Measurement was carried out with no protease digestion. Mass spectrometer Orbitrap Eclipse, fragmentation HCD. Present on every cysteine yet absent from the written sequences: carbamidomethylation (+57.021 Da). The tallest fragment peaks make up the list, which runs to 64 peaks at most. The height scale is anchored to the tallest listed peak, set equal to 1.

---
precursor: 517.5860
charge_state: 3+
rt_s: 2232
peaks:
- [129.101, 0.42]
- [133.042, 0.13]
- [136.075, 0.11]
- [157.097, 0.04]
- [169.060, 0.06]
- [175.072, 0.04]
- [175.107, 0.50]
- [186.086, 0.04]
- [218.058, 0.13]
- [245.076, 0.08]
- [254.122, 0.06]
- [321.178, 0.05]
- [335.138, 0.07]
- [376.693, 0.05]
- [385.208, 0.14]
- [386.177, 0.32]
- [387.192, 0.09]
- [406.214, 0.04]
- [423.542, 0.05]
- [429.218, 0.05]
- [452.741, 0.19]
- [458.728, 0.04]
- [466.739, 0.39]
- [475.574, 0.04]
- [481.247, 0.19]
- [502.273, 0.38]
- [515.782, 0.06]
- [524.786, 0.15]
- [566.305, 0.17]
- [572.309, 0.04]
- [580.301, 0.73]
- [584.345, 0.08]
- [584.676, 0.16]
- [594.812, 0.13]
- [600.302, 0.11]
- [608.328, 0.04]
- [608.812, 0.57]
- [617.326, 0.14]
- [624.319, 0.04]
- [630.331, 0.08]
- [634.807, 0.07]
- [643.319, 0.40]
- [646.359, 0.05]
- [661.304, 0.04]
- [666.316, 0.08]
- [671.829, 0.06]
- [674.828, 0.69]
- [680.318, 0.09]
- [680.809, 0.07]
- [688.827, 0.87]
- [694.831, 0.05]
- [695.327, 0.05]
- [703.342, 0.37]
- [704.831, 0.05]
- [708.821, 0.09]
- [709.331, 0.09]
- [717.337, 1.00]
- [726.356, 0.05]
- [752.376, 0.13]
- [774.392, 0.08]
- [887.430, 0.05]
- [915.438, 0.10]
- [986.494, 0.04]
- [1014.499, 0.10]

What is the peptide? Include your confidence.
NRDVRQYVQGCGV (confidence 99%)

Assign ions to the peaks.
y(2) 175.107
y(3) 335.138
b(3) 386.177
b(5)^2 321.178
b(6)^2 385.208
b(7)^2 466.739
b(9)^2 580.301
b(10)^2 608.812
b(11)^2 688.827
b(12)^2 717.337
y(2)-18 157.097
b(2)-17 254.122
b(5)-17 624.319
b(6)-17 752.376
b(6)-17^2 376.693
b(7)-17 915.438
b(10)-17^2 600.302
b(11)-17^2 680.318
b(12)-17^2 708.821
internal QG 186.086
internal GC 218.058
imm C(cam) 133.042
imm Y 136.075